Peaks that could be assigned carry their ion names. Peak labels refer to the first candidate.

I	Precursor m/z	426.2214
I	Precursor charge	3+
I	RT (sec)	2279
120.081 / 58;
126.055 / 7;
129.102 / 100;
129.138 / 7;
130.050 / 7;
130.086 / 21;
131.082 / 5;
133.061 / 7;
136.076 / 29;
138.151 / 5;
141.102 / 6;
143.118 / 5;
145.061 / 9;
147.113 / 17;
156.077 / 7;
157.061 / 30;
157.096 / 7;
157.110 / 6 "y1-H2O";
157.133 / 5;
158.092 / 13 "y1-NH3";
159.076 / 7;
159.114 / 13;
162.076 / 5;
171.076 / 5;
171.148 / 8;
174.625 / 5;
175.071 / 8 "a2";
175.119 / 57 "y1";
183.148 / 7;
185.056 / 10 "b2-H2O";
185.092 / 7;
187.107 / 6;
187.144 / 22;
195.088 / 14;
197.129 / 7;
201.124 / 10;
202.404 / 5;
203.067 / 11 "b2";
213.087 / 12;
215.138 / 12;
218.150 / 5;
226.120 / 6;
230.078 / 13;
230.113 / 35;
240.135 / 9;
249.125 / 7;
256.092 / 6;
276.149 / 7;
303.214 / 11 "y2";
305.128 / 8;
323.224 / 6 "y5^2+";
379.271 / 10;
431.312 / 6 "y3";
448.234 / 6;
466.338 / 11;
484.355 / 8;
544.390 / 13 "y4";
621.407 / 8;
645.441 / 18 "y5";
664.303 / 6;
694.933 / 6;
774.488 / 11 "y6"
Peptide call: SDDNAETLKKR
Assignment confidence: high, 99%
Modifications: none | Formula: C51H89N17O21 | Intensity explained: 21% | Cleavages seen: 7 of 10 | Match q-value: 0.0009

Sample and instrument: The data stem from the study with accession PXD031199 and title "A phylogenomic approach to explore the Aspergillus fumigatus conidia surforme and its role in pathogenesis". Conditions of this sample: material: conidial surface peptides (trypsin shaving); medium: potato dextrose agar. Protease: trypsin. Acquired on Q Exactive HF.